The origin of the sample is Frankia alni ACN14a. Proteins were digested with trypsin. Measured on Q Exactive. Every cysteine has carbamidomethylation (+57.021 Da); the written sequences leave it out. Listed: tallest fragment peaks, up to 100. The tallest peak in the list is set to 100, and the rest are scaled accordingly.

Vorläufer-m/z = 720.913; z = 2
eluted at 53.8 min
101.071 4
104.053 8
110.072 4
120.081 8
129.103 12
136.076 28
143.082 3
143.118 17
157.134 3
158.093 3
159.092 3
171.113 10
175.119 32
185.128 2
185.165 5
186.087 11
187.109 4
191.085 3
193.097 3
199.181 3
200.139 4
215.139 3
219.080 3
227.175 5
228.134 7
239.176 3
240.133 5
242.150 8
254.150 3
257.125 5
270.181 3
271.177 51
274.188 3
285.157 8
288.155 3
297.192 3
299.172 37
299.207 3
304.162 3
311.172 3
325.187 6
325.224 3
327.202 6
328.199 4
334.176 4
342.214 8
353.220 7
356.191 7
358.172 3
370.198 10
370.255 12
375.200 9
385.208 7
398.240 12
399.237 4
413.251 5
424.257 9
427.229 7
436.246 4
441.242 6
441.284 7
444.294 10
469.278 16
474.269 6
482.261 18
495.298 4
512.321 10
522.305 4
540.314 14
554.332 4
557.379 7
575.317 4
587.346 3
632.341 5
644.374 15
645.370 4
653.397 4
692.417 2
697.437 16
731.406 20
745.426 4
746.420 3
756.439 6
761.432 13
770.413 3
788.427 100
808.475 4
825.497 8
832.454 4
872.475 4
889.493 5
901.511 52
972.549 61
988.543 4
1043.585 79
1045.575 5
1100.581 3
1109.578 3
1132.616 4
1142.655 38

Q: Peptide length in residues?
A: Length: 16 residues.

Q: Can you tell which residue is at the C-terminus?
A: R (arginine).

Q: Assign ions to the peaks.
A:
175.119  y1
304.162  y2
375.200  y3
474.269  y4
587.346  y5
644.374  y6
731.406  y7
788.427  y8
901.511  y9
972.549  y10
1043.585  y11
1142.655  y12
186.087  b3
299.172  b4
398.240  b5
469.278  b6
540.314  b7
653.397  b8
358.172  y3-NH3
770.413  y8-H2O
692.417  b9-H2O
101.071  a2
158.093  a3
271.177  a4
441.284  a6
512.321  a7
143.082  internal AA
157.134  internal AL-CO
185.128  internal AL
228.134  internal GGI
242.150  internal VAA
270.181  internal GIV
327.202  internal GGIV

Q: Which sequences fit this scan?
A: AGGIVAALGSGLVAER
ID confidence: 99%
Further peaks fit a co-eluting peptide: GLKFDAISMSGYQGM(ox)LGLVR (3+, m/z 720.37): b2 171.113, y2 274.188, b3 299.207, y4 444.294, y5 557.379, b6 632.341, b7 745.426, y7 761.432, b8 832.454, y8 889.493, y10 1109.578